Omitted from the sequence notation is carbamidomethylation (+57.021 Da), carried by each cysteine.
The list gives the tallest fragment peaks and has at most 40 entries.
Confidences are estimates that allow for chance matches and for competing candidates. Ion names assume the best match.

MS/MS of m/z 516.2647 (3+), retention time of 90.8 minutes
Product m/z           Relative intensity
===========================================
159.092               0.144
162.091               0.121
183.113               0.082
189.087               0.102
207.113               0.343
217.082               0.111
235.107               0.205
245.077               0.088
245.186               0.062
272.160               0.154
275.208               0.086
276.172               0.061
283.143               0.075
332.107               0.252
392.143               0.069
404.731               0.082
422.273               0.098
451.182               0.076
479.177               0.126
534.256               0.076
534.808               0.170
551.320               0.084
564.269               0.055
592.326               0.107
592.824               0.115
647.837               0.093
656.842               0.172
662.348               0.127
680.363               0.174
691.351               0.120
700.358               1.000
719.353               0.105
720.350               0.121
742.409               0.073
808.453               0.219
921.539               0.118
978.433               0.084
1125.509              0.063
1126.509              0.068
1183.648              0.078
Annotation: 189.087 (internal SE-28); 207.113 (a2); 217.082 (internal SE); 235.107 (b2); 245.077 (internal ED); 275.208 (y2); 276.172 (internal FK); 332.107 (internal SED); 392.143 (internal EDF); 404.731 (y6^2); 422.273 (y3); 451.182 (a4); 479.177 (b4); 534.256 (internal KEEF); 534.808 (y8^2); 551.320 (y4); 592.326 (y9^2); 592.824 (y9^2 iso1); 647.837 (y10-18^2); 656.842 (y10^2); 662.348 (y5-18); 680.363 (y5); 691.351 (y11-18^2); 700.358 (y11^2); 808.453 (y6); 921.539 (y7); 1125.509 (b9); 1126.509 (b9 iso1)
Suggested sequence: FSEDFLKEEFKK
Chance of being right: 0.99
Also possible: none
Modifications: none
Calculated mass: 1545.7715 Da
Error: +0.5 ppm
Bond coverage: 10 of 11
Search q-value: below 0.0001

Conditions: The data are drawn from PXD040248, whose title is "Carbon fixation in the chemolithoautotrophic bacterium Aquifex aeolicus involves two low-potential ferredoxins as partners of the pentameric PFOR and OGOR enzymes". Taxonomy: Aquifex aeolicus. Recorded for this sample: strain: VF5; material: cells; medium: SME mineral medium with H2/CO2 and thiosulfate; time: late exponential phase; extract: soluble fraction. Enzymatic digestion was performed using trypsin. The instrument was Q Exactive, and the fragmentation method was HCD.